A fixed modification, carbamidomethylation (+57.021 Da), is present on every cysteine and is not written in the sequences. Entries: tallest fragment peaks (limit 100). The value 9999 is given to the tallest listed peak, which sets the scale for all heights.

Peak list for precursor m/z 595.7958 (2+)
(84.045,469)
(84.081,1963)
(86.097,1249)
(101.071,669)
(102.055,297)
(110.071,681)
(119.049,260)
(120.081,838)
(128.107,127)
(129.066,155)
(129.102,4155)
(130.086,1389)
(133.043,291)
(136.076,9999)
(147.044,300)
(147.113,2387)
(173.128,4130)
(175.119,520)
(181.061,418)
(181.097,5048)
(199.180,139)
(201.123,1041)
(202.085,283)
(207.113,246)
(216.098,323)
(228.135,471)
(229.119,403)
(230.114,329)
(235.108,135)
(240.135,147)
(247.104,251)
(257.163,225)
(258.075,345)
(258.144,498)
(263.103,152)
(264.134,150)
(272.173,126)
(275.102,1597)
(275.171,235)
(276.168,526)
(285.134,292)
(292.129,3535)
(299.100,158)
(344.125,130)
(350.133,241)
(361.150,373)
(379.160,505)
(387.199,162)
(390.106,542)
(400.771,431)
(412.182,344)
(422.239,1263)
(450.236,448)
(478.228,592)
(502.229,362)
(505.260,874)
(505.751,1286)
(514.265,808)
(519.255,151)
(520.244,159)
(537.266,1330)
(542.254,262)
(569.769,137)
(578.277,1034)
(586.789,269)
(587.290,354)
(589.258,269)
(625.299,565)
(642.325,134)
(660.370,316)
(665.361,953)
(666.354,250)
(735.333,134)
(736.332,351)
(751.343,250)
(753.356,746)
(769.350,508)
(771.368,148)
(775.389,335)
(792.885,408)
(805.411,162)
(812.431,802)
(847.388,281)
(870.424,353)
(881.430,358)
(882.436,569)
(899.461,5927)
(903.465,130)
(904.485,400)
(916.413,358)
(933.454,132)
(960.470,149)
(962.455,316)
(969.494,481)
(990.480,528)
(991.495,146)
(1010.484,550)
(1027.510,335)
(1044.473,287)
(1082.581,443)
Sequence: YQSFKDFQK (99%)
Mods: none
Elemental formula: C56H79N13O16
Calculated mass: 1189.5768 Da
Precursor error: +0.2 ppm
Backbone bonds with an ion: 8 of 8
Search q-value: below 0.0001
From protein: RNA helicase (100113749, A0A7M7QR09)
Species: Nasonia vitripennis
Measured neutral mass: 1189.577 Da
Fragment ions:
- immonium Q-NH3, 84.05
- immonium K-NH3, 84.08
- immonium Q, 101.07
- immonium F, 120.08
- y1-H2O, 129.10
- y1-NH3, 130.09
- immonium Y, 136.08
- y1, 147.11
- int(SF-CO), 207.11
- int(QS), 216.10
- int(SF), 235.11
- y2-H2O, 257.16
- y2-NH3, 258.14
- int(DF), 263.10
- a2, 264.13
- b2-NH3, 275.10
- y2, 275.17
- int(FK), 276.17
- b2, 292.13
- b3-H2O, 361.15
- b3, 379.16
- y3, 422.24
- y7^2, 450.24
- int(SFKD), 478.23
- y8-H2O^2, 505.26
- y8-NH3^2, 505.75
- y8^2, 514.27
- y4-H2O, 519.26
- y4-NH3, 520.24
- y4, 537.27
- precursor-H2O^2, 586.79
- precursor-H2O^2 isotope, 587.29
- y5, 665.36
- b6-H2O, 751.34
- b6, 769.35
- y6, 812.43
- y7-NH3, 882.44
- y7, 899.46
- b7, 916.41
- y8-NH3, 1010.48
- b8, 1044.47

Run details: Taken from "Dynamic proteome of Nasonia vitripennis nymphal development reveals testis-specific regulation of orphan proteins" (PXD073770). Species sampled: Nasonia vitripennis. Digestion protease: trypsin. The data come from Q Exactive HF.